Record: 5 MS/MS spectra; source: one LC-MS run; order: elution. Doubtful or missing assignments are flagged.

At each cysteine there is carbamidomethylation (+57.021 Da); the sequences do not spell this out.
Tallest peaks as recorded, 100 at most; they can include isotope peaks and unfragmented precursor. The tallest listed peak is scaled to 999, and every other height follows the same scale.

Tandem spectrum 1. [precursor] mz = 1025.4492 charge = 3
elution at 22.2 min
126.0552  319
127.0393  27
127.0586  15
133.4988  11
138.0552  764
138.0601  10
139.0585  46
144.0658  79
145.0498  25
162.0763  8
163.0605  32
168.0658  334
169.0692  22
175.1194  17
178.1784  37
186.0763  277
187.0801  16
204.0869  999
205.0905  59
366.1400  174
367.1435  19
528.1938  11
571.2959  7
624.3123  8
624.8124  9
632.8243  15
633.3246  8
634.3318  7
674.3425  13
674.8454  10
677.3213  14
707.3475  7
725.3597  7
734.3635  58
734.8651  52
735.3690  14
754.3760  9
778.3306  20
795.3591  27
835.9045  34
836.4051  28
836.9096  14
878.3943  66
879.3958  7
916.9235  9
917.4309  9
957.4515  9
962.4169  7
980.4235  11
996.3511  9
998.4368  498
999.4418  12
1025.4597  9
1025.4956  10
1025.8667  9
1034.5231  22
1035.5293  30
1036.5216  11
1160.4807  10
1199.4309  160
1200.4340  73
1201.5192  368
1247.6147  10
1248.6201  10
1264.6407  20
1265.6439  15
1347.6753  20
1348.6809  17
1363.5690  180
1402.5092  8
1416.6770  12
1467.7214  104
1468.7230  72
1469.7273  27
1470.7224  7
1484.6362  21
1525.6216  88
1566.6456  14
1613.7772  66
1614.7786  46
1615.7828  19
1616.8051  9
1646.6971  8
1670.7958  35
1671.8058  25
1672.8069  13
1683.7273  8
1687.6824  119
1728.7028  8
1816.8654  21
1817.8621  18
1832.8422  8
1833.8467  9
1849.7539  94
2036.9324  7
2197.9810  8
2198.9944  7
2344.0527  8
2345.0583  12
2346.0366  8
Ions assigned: no ion series assigned
Shortlist: no peptide assigned

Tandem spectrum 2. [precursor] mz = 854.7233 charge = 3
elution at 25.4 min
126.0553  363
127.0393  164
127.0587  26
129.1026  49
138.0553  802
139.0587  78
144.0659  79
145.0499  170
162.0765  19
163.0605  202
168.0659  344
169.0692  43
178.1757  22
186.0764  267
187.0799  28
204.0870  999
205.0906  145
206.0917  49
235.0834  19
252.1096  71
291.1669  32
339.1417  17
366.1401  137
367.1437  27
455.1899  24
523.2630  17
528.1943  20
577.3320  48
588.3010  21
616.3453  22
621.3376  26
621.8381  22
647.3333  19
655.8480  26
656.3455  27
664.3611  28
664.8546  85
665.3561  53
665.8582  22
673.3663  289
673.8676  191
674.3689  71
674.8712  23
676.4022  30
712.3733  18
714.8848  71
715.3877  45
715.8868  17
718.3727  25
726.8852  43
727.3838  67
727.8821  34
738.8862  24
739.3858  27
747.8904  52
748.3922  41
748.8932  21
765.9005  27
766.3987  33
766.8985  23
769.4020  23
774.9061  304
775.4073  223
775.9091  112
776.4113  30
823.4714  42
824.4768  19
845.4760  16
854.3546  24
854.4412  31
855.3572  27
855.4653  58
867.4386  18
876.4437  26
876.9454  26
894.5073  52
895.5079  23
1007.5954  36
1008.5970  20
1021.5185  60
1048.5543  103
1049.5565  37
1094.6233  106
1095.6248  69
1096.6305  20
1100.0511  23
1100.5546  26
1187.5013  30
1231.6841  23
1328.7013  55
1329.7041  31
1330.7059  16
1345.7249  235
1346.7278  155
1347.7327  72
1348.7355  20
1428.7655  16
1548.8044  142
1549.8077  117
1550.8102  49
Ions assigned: 291.1669 (y3), 577.3320 (y6), 676.4022 (y7), 823.4714 (y8), 894.5073 (y9), 1007.5954 (y10), 1094.6233 (y11), 1231.6841 (y12), 616.3453 (y12 2+), 252.1096 (b2), 339.1417 (b3), 523.2630 (b5), 769.4020 (b7), 129.1026 (y1-H2O), 235.0834 (b2-NH3), 138.0553 (oxonium HexNAc fragment), 144.0659 (oxonium HexNAc fragment), 168.0659 (oxonium HexNAc-2H2O), 186.0764 (oxonium HexNAc-H2O), 204.0870 (oxonium HexNAc), 366.1401 (oxonium HexHexNAc), 528.1943 (oxonium Hex2HexNAc), 673.3663 (Y0 2+), 774.9061 (Y1 2+), 876.4437 (Y2 2+), 1345.7249 (Y0), 1548.8044 (Y1), 139.0587 (oxonium HexNAc fragment 13C), 169.0692 (oxonium HexNAc-2H2O 13C), 187.0799 (oxonium HexNAc-H2O 13C), 205.0906 (oxonium HexNAc 13C), 206.0917 (oxonium HexNAc 13C2), 367.1437 (oxonium HexHexNAc 13C), 673.8676 (Y0 2+ 13C), 674.3689 (Y0 2+ 13C2), 674.8712 (Y0 2+ 13C3), 775.4073 (Y1 2+ 13C), 775.9091 (Y1 2+ 13C2), 776.4113 (Y1 2+ 13C3), 824.4768 (y8 13C), 876.9454 (Y2 2+ 13C), 895.5079 (y9 13C), 1008.5970 (y10 13C), 1095.6248 (y11 13C), 1096.6305 (y11 13C2), 1346.7278 (Y0 13C), 1347.7327 (Y0 13C2), 1348.7355 (Y0 13C3), 1549.8077 (Y1 13C), 1550.8102 (Y1 13C2)
Shortlist:
  N[Glycan:HexNAc2Hex5]HSLAFVGTKSGK (90%)
Molecular formula: C105H172N20O53
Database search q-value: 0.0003

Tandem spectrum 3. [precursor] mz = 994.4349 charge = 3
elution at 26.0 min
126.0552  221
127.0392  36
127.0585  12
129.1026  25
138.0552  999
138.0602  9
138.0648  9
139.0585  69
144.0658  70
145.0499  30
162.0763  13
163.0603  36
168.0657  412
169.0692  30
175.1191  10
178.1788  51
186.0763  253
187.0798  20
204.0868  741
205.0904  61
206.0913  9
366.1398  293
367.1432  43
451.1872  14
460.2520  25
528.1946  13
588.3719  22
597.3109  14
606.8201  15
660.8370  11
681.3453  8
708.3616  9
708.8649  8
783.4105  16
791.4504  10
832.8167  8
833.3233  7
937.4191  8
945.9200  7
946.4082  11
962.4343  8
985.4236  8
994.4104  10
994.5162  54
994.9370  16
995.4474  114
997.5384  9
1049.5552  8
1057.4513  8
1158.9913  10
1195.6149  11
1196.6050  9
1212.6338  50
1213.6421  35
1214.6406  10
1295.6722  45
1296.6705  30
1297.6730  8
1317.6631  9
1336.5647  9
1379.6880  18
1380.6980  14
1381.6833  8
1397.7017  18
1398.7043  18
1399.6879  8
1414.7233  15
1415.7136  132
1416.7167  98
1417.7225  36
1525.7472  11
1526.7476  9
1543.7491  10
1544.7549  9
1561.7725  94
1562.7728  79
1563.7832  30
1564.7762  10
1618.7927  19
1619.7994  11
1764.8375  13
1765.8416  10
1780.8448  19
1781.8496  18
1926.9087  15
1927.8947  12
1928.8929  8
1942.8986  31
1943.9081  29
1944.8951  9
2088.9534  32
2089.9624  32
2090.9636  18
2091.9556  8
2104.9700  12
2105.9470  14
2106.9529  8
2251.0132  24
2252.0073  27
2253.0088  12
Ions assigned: 175.1191 (y1), 460.2520 (y4), 597.3109 (y5), 783.4105 (y7), 138.0552 (oxonium HexNAc fragment), 144.0658 (oxonium HexNAc fragment), 168.0657 (oxonium HexNAc-2H2O), 186.0763 (oxonium HexNAc-H2O), 204.0868 (oxonium HexNAc), 366.1398 (oxonium HexHexNAc), 528.1946 (oxonium Hex2HexNAc), 606.8201 (Y0 2+), 1212.6338 (Y0), 1415.7136 (Y1), 1561.7725 (Y1+Fuc), 1618.7927 (Y2), 1764.8375 (Y2+Fuc), 1780.8448 (Y3), 1942.8986 (Y4), 2104.9700 (Y5), 139.0585 (oxonium HexNAc fragment 13C), 169.0692 (oxonium HexNAc-2H2O 13C), 187.0798 (oxonium HexNAc-H2O 13C), 205.0904 (oxonium HexNAc 13C), 206.0913 (oxonium HexNAc 13C2), 367.1432 (oxonium HexHexNAc 13C), 1213.6421 (Y0 13C), 1214.6406 (Y0 13C2), 1416.7167 (Y1 13C), 1417.7225 (Y1 13C2), 1562.7728 (Y1+Fuc 13C), 1563.7832 (Y1+Fuc 13C2), 1564.7762 (Y1+Fuc 13C3), 1619.7994 (Y2 13C), 1765.8416 (Y2+Fuc 13C), 1781.8496 (Y3 13C), 1943.9081 (Y4 13C), 1944.8951 (Y4 13C2)
Shortlist:
  N[Glycan:HexNAc4Hex5Fuc1]TTISVHPSTR (90%)
Molecular formula: C118H197N21O67
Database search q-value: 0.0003

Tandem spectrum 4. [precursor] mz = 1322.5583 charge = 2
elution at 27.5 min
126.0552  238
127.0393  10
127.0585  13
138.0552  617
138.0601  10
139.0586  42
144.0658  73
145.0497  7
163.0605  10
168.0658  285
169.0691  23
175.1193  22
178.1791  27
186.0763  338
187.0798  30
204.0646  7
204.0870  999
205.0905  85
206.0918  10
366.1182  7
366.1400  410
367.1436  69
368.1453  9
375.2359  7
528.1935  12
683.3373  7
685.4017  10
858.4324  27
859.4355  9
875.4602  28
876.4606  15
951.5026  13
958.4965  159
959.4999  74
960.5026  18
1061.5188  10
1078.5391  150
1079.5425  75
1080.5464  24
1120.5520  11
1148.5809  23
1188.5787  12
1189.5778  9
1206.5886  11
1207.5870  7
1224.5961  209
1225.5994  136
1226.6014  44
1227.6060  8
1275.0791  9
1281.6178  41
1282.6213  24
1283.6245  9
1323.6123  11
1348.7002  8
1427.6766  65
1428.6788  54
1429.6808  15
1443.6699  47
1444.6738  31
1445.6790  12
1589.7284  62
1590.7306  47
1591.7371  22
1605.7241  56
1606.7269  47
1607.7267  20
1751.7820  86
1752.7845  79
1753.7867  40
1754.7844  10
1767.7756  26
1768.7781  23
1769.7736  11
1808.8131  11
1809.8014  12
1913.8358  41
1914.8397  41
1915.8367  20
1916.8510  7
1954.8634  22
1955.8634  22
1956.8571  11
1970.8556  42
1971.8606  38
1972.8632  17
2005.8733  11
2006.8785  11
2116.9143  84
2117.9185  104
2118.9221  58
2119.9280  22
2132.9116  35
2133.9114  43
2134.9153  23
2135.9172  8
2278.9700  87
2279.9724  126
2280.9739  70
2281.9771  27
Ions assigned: no ion series assigned
Shortlist: no confident match

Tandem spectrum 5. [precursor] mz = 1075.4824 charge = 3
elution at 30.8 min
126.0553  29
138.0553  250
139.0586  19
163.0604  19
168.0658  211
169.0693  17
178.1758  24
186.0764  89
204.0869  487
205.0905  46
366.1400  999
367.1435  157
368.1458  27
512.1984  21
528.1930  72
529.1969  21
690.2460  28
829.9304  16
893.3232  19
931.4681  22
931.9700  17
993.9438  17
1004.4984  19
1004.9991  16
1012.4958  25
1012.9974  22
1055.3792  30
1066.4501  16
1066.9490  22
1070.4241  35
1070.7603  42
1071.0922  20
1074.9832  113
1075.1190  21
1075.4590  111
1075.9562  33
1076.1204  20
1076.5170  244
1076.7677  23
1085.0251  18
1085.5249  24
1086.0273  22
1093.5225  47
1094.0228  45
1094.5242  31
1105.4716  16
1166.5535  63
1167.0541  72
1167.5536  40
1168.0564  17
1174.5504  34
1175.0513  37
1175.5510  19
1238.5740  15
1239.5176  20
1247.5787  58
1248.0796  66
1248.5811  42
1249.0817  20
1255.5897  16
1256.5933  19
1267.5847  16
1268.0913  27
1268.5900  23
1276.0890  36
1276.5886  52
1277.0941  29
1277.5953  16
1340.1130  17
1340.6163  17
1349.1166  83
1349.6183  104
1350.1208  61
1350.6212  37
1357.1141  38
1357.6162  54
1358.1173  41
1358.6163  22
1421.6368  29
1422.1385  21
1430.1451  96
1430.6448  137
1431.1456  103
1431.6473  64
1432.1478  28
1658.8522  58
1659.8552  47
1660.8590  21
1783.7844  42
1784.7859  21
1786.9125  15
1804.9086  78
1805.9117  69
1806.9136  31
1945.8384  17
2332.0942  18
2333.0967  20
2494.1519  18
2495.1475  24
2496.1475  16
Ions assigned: no ion series assigned
Shortlist: unassigned

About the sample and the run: The study develops StrucGP, an algorithm for interpreting site-specific N-glycan structures on intact glycopeptides from tandem mass spectra. Intact glycopeptides from mouse brain, Drosophila cells and a mixture of four standard glycoproteins were analysed, using different combinations of desalting and enrichment columns and exoglycosidase digestions (sialidase, fucosidase, hexosaminidase, galactosidase) to validate the structure assignments. Sample conditions: organism: Mus musculus; material: brain; treatment: sialidase. enzyme=trypsin. Data were collected with HCD fragmentation on Orbitrap Fusion Lumos.